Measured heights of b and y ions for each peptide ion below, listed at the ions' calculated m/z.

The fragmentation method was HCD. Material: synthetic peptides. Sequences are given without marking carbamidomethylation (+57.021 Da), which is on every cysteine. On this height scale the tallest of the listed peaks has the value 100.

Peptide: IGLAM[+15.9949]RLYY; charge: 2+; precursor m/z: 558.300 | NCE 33
171.113 27 b2
182.081 21 y1
284.197 13 b3
329.689 8 b6++
345.145 16 y2
355.234 3 b4
386.231 5 b7++
473.247 4 y7++
614.330 12 y4
658.370 20 b6
761.365 32 y5
771.455 19 b7
832.402 71 y6
934.518 10 b8
945.486 23 y7
1002.508 100 y8

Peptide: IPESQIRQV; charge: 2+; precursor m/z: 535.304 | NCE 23
211.144 5 b2
340.187 4 b3
402.246 3 y3
427.219 1 b4
476.764 4 b8++
478.762 100 y8++
515.330 3 y4
555.277 2 b5
643.389 2 y5
668.361 2 b6
730.421 9 y6
824.462 2 b7
859.463 13 y7
956.516 12 y8

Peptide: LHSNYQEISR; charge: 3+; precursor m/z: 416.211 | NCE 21
175.119 9 y1
188.121 3 y3++
251.150 10 b2
262.151 37 y2
308.148 13 b5++
338.182 5 b3
372.177 9 b6++
375.235 57 y3
398.203 5 y6++
436.698 5 b7++
452.225 31 b4
504.278 100 y4
615.289 54 b5
632.336 24 y5
743.347 9 b6
872.390 8 b7

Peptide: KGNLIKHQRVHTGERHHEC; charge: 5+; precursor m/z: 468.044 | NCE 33
179.048 83 y1
300.167 5 b3
308.091 8 y2
369.659 4 y5++
388.165 2 y9+++
413.251 16 b4
445.150 15 y3
473.222 3 y11+++
513.215 6 y8++
515.908 22 y12+++
526.335 7 b5
561.594 100 y13+++
582.209 2 y4
585.668 5 b15+++
604.292 53 y14+++
631.354 16 b16+++
641.987 21 y15+++
677.040 4 b17+++
679.682 9 y16+++
709.329 2 y11++
773.358 8 y12++
841.887 11 y13++
877.998 3 b15++
1025.422 2 y8

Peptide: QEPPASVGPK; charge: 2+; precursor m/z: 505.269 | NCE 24
258.108 19 b2
301.187 3 y3
328.192 2 y7++
376.719 100 y8++
558.325 2 y6
655.377 17 y7
752.430 58 y8

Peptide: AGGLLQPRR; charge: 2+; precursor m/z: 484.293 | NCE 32
129.066 14 b2
175.119 100 y1
186.087 39 b3
278.669 12 y4++
299.171 73 b4
331.220 2 y2
335.211 20 y5++
391.753 14 y6++
412.255 52 b5
420.264 32 y7++
428.273 62 y3
448.775 45 y8++
540.314 31 b6
556.331 27 y4
669.415 27 y5
782.500 2 y6
793.468 39 b8
839.521 3 y7
896.542 3 y8

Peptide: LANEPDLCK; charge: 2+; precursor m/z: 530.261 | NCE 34
147.113 7 y1
185.128 33 b2
299.171 14 b3
307.143 38 y2
316.657 7 y5++
420.228 23 y3
428.214 4 b4
535.254 9 y4
632.307 100 y5
640.294 2 b6
761.350 8 y6
875.393 29 y7
946.430 20 y8

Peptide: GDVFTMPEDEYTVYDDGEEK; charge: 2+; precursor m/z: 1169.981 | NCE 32
147.113 5 y1
173.056 2 b2
272.124 44 b3
276.155 12 y2
405.198 2 y3
419.193 9 b4
462.219 34 y4
520.240 31 b5
577.246 32 y5
651.281 11 b6
692.273 39 y6
844.844 24 y14++
855.337 86 y7
910.364 7 y15++
954.405 29 y8
1055.453 33 y9
1218.516 23 y10
1284.509 2 b11
1347.559 15 y11
1462.586 15 y12
1591.628 5 y13
1688.681 100 y14
1819.721 10 y15
1920.769 5 y16

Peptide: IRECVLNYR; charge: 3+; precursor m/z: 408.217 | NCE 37
175.119 51 y1
270.192 17 b2
280.136 4 b4++
338.182 32 y2
399.235 34 b3
452.225 100 y3
555.280 4 y8++
559.266 89 b4
565.309 71 y4
658.334 20 b5
664.378 5 y5
771.418 1 b6